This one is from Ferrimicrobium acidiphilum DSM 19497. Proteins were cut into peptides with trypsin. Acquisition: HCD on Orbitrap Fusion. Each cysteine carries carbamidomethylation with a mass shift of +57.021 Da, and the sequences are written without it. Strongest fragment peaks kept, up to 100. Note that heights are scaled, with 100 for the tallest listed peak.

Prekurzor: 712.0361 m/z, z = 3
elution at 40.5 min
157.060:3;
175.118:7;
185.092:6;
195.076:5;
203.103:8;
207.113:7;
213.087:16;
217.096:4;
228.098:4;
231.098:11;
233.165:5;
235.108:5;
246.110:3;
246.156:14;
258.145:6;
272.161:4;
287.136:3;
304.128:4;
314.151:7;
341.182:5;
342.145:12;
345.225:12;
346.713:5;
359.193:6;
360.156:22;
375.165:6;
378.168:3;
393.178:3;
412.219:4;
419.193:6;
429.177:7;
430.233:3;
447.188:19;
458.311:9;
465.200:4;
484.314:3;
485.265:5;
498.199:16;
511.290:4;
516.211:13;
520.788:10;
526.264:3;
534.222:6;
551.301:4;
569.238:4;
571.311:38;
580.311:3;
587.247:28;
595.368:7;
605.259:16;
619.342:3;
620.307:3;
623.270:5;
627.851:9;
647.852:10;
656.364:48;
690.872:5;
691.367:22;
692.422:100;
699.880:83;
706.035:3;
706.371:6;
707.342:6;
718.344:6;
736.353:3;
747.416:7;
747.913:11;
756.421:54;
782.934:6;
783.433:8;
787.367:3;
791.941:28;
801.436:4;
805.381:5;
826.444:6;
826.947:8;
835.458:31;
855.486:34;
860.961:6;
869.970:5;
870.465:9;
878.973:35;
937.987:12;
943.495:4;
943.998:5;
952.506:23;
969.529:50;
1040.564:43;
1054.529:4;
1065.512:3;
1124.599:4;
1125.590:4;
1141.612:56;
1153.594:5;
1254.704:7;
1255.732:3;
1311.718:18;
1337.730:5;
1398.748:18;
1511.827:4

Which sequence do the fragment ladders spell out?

With m/z 712.0361 and charge 3+, the precursor has a neutral mass of 2133.086 Da.

Here is the y series, read from the C-terminus and starting from water plus a proton (19.018):
y1 175.118: +156.100 = R
y2 246.156: +71.038 = A
y3 345.225: +99.069 = V
y4 458.311: +113.086 = L/I
y5 595.368: +137.057 = H
y6 692.422: +97.054 = P
y7 855.486: +163.064 = Y
y8 969.529: +114.043 = N
y9 1040.564: +71.035 = A
y10 1141.612: +101.048 = T
y11 1254.704: +113.092 = L/I
y12 1311.718: +57.014 = G
y13 1398.748: +87.030 = S
y14 1511.827: +113.079 = L/I
Subtract the last y ion from the whole peptide (MH+): 622.27 = an unresolved gap

b series (read from the N-terminus; start 1.007, a proton):
b2 231.098: +230.091 = perhaps E + T, or M + V (order unknown)
b3 378.168: +147.070 = F
b4 465.200: +87.032 = S
b6 623.270: +158.070 = perhaps A + S, or G + T (order unknown)
b7 736.353: +113.083 = L/I

Sequence with mass gaps: [gap 230.091]FS[gap 158.070]LSGLTANYPHLVAR. Leu and Ile weigh the same, so both are written L.

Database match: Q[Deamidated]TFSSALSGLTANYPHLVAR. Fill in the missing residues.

- Q[Deamidated]T: calculated 230.090, observed 230.091
- SA: calculated 158.069, observed 158.070
Its calculated mass is 2133.085 Da, and the precursor gives 2133.086.

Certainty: firm
Peak annotations:
175.118,y1
246.156,y2
345.225,y3
458.311,y4
595.368,y5
692.422,y6
346.713,y6²⁺
855.486,y7
969.529,y8
485.265,y8²⁺
1040.564,y9
520.788,y9²⁺
1141.612,y10
571.311,y10²⁺
1254.704,y11
627.851,y11²⁺
1311.718,y12
656.364,y12²⁺
1398.748,y13
699.880,y13²⁺
1511.827,y14
756.421,y14²⁺
791.941,y15²⁺
835.458,y16²⁺
878.973,y17²⁺
952.506,y18²⁺
231.098,b2
378.168,b3
465.200,b4
623.270,b6
736.353,b7
619.342,y11-NH3²⁺
647.852,y12-NH3²⁺
690.872,y13-H2O²⁺
691.367,y13-NH3²⁺
747.416,y14-H2O²⁺
747.913,y14-NH3²⁺
782.934,y15-H2O²⁺
783.433,y15-NH3²⁺
826.444,y16-H2O²⁺
826.947,y16-NH3²⁺
869.970,y17-H2O²⁺
870.465,y17-NH3²⁺
943.495,y18-H2O²⁺
943.998,y18-NH3²⁺
213.087,b2-H2O
360.156,b3-H2O
447.188,b4-H2O
534.222,b5-H2O
605.259,b6-H2O
718.344,b7-H2O
805.381,b8-H2O
203.103,a2
706.035,precursor-H2O³⁺
207.113,internal FS-CO
217.096,internal FS-H2O
228.098,internal SSA-H2O
235.108,internal FS
246.110,internal SSA
258.145,internal LSG
272.161,internal SAL
287.136,internal TAN
359.193,internal SSAL
375.165,internal NYP
393.178,internal FSSA
706.371,precursor-H2O³⁺ 13C